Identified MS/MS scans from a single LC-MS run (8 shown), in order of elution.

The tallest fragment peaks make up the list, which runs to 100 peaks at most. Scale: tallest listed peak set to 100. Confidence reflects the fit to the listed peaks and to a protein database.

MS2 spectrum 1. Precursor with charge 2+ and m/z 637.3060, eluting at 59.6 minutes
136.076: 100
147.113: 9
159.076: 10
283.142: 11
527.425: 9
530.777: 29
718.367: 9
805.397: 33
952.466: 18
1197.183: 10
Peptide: TGYFSSQDIQK (high, 99%)
Peak assignments: 136.076 -> imm(Y), 805.397 -> y7, 952.466 -> y8, 159.076 -> b2, 718.367 -> y6, 147.113 -> y1

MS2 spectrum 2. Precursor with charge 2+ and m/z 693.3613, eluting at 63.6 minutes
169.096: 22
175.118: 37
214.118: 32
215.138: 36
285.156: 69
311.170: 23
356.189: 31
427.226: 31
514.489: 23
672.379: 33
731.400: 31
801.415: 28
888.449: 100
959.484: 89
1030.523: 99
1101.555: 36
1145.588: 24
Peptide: AAAAAAASEAAAAAAAR (high, 99%)
Peak assignments: 888.449 -> y10, 1030.523 -> y12, 959.484 -> y11, 285.156 -> b4, 175.118 -> y1, 1101.555 -> y13, 672.379 -> y8, 214.118 -> b3, 356.189 -> b5, 427.226 -> b6, 801.415 -> y9

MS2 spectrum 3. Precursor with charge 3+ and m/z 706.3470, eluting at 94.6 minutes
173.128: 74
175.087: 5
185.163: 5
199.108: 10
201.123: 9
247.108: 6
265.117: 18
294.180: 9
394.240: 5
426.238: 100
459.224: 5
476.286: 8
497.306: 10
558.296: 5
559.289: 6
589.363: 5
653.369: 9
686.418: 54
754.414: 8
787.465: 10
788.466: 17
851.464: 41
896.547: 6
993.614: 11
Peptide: EYYDYKDM[Oxidation]PPLPLTVTR (fairly high, 90%)
Peak assignments: 686.418 -> y6, 265.117 -> a2, 993.614 -> y9, 497.306 -> y9 2+, 476.286 -> y4, 896.547 -> y8, 589.363 -> y5

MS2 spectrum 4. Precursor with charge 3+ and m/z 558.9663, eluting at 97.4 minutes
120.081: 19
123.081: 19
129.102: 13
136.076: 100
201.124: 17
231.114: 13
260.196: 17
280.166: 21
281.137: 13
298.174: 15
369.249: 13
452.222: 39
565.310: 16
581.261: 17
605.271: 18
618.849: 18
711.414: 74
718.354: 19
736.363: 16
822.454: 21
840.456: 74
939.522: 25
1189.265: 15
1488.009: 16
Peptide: QFYPSLVEGGSHLLK (fairly high, 90%)
Peak assignments: 136.076 -> imm(Y), 711.414 -> y7, 840.456 -> y8, 939.522 -> y9, 280.166 -> int PSL-H2O, 120.081 -> imm(F), 718.354 -> b6-H2O, 618.849 -> y12 2+, 605.271 -> b5-H2O, 201.124 -> int SL, 260.196 -> y2, 736.363 -> b6, 298.174 -> int PSL, 129.102 -> y1-H2O

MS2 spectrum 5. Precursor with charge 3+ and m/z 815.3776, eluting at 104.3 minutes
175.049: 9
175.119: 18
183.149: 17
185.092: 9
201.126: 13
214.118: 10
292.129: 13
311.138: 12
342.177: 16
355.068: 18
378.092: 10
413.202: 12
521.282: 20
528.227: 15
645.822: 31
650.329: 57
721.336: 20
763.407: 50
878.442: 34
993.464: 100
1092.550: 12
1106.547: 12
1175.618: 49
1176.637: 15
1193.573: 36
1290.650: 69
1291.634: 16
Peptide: LDKM[Oxidation]DDLYGSPSIDDIEAFQR (fairly high, 90%)
Peak assignments: 993.464 -> y8, 1290.650 -> y11, 650.329 -> y5, 763.407 -> y6, 1193.573 -> y10, 878.442 -> y7, 645.822 -> y11 2+, 521.282 -> y4, 175.119 -> y1, 528.227 -> int PSIDD, 201.126 -> a2, 1106.547 -> y9, 413.202 -> int PSID, 185.092 -> int SP

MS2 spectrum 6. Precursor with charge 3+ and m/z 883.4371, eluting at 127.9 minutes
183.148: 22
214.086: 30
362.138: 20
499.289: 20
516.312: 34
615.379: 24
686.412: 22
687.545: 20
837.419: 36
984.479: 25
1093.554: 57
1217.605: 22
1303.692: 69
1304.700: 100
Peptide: KM[Oxidation]GYEVLFM[Oxidation]VDPIDEYAVQQLK (fairly high, 90%)
Peak assignments: 1304.700 -> y11 iso1, 1303.692 -> y11, 1093.554 -> y9, 837.419 -> b7, 516.312 -> y4, 984.479 -> b8, 615.379 -> y5, 686.412 -> y6, 362.138 -> int M[Oxidation]VD, 499.289 -> y4-NH3

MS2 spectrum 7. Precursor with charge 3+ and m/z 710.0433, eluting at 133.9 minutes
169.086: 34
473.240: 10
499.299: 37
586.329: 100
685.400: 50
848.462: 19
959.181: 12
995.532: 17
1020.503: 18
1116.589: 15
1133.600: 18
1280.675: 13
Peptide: QASPHTLLDGLFYVSGAVPR (fairly high, 90%)
Peak assignments: 586.329 -> y6, 685.400 -> y7, 499.299 -> y5, 848.462 -> b8, 1133.600 -> b11, 1020.503 -> b10, 995.532 -> y9, 1280.675 -> b12, 473.240 -> b9-H2O 2+

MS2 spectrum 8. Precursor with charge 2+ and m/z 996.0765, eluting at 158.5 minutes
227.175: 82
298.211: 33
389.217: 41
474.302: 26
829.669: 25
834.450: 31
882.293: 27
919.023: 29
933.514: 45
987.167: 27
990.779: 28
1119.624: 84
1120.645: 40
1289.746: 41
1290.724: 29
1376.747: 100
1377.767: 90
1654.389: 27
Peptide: LLAFGISGLSVVTDSLSAIK (fairly high, 90%)
Peak assignments: 1376.747 -> y14, 1119.624 -> y11, 227.175 -> b2, 933.514 -> y9, 1289.746 -> y13, 389.217 -> int LAFG, 298.211 -> b3, 834.450 -> y8

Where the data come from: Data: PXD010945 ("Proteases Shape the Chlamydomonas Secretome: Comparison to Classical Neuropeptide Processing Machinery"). Derived from Chlamydomonas reinhardtii. Experimental condition: material: soluble secretome of mating gametes; extract: SDS-PAGE gel slice, tryptic digest. Protease used: trypsin. Instrument of acquisition: Orbitrap Fusion.